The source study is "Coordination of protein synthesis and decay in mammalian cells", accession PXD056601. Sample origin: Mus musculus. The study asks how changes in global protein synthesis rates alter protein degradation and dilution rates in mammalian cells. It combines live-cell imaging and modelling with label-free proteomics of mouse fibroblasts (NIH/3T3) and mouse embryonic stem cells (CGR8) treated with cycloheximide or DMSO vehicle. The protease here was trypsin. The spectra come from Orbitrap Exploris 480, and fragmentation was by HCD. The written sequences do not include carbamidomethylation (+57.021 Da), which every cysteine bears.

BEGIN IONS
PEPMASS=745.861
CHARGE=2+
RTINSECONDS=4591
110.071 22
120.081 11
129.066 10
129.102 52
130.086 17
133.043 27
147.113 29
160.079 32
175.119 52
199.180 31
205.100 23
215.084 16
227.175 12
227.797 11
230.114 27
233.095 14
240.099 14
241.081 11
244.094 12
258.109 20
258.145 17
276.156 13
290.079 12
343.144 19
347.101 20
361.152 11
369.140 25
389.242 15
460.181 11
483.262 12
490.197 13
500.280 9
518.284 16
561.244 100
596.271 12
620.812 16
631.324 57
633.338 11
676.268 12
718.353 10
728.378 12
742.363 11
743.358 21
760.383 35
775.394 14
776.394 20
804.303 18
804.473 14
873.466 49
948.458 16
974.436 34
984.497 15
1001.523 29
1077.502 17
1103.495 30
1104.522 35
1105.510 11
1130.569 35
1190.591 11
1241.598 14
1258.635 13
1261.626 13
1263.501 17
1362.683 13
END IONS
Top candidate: MTQEQLQNELEK
Probability: 99%
Formula: C61H103N17O24S; Calculated monoisotopic mass: 1489.7083 Da; Intensity explained: 37%; Protein match: ELKS/Rab6-interacting/CAST family member 1 (Erc1, Q99MI1); Location: 1071-1082; Order not fixed by the main ion series: M1-T2, Q7-N8
Assignments: y1-H2O 129.102 | y1-NH3 130.086 | y1 147.113 | a2 205.100 | b2-H2O 215.084 | b2 233.095 | y2-H2O 258.145 | y2 276.156 | b3-H2O 343.144 | b3 361.152 | y3 389.242 | b4 490.197 | y4-H2O 500.280 | y4 518.284 | y10-H2O++ 620.812 | y6-H2O 742.363 | y6-NH3 743.358 | y6 760.383 | y7 873.466 | y8-NH3 984.497 | y8 1001.523 | y9 1130.569 | y10-NH3 1241.598 | y10 1258.635